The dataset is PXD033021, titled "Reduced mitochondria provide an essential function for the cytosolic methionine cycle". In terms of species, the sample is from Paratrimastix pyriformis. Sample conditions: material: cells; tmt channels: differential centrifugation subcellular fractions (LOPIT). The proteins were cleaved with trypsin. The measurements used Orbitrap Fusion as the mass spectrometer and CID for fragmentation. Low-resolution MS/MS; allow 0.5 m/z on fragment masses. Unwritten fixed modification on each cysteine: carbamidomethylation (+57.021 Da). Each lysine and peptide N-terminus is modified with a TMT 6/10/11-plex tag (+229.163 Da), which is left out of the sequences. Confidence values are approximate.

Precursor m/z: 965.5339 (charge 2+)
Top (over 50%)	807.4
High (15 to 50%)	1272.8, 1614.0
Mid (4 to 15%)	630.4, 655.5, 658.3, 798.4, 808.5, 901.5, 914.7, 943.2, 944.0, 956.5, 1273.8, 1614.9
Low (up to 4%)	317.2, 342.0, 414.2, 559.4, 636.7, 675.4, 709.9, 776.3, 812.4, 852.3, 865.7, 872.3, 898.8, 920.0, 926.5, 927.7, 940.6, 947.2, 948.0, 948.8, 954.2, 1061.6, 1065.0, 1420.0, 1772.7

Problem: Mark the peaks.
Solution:
807.4,y17(2+)
1272.8,y14
1614.0,y17
658.3,b4
956.5,prec-H2O(2+)
798.4,y17-H2O(2+)
630.4,a4
1273.8,y14+i
1614.9,y17+i
776.3,y8
317.2,b1
675.4,y7
1061.6,y11
1420.0,y15
414.2,b2
940.6,b8
812.4,b6

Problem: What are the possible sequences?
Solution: {"SPPFPGGATITLSGAATR": 0.99}

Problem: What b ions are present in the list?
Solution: b1, b2, b4, b6 and b8.

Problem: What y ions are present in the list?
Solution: y7, y8, y11, y14, y15 and y17.